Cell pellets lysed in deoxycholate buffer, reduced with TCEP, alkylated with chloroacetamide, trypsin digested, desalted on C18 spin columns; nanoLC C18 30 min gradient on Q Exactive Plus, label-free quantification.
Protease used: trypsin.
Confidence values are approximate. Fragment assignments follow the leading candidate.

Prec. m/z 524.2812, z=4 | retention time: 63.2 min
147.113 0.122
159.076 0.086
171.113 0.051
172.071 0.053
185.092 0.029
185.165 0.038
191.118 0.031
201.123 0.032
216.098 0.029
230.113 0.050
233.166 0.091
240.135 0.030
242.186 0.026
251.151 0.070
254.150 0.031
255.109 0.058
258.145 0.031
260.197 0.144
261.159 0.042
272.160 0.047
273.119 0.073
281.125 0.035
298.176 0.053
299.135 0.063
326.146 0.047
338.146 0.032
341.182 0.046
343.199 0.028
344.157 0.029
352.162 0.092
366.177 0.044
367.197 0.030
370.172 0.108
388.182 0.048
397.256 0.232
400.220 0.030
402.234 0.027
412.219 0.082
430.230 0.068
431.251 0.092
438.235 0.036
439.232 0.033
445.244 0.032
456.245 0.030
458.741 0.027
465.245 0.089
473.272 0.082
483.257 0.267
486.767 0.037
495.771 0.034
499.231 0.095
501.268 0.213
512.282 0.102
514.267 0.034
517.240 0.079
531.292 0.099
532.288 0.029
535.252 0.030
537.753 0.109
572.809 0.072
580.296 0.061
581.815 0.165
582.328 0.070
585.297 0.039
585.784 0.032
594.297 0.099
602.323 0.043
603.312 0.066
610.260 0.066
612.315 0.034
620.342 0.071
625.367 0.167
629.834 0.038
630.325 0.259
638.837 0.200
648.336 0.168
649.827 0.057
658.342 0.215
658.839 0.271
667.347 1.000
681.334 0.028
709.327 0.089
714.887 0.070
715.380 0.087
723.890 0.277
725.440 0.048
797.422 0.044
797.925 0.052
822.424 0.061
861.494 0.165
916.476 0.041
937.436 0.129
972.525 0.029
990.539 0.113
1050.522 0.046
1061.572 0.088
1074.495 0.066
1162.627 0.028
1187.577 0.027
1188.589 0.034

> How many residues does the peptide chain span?
20 amino acid residues.

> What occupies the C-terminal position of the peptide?
Residue: lysine (K).

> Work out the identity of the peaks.
y1 at 147.11, b2 at 159.08, int(GL) at 171.11, int(GN) at 172.07, int(LS) at 201.12, int(NT) at 216.10, int(SAA) at 230.11, int(FL-CO) at 233.17, int(GLS-H2O) at 240.14, y2-H2O at 242.19, int(HL) at 251.15, b3-H2O at 254.15, int(GNT-H2O) at 255.11, int(GLS) at 258.15, y2 at 260.20, int(FL) at 261.16, b3 at 272.16, int(GNT) at 273.12, int(AEH) at 338.15, b4-H2O at 341.18, int(LSAA) at 343.20, int(GNTA) at 344.16, int(EHV) at 366.18, y3 at 397.26, a5 at 402.23, b5-H2O at 412.22, b5 at 430.23, y7++ at 431.25, int(HVID) at 465.25, a6 at 473.27, b6-H2O at 483.26, y8-H2O++ at 486.77, y8++ at 495.77, b6 at 501.27, y4 at 512.28, y9++ at 531.29, y10-H2O++ at 572.81, y10++ at 581.82, a7 at 620.34, y5 at 625.37, y11-H2O++ at 629.83, b7-H2O at 630.33, y11++ at 638.84, b7 at 648.34, y12-H2O++ at 658.34, y12-NH3++ at 658.84, y12++ at 667.35, y13-H2O++ at 714.89, y13-NH3++ at 715.38, y13++ at 723.89, y14++ at 797.42, y14++ isotope at 797.93, y7 at 861.49, y8-H2O at 972.53, y8 at 990.54, y9 at 1061.57, y10 at 1162.63

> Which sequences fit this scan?
TGLSAAFLGNTAEHVIDHLK
Confidence: confident, 99%

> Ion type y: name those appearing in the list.
y1, y2, y3, y4, y5, y7, y8, y9, y10, y11, y12, y13 and y14.

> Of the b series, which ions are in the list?
b2, b3, b5, b6 and b7.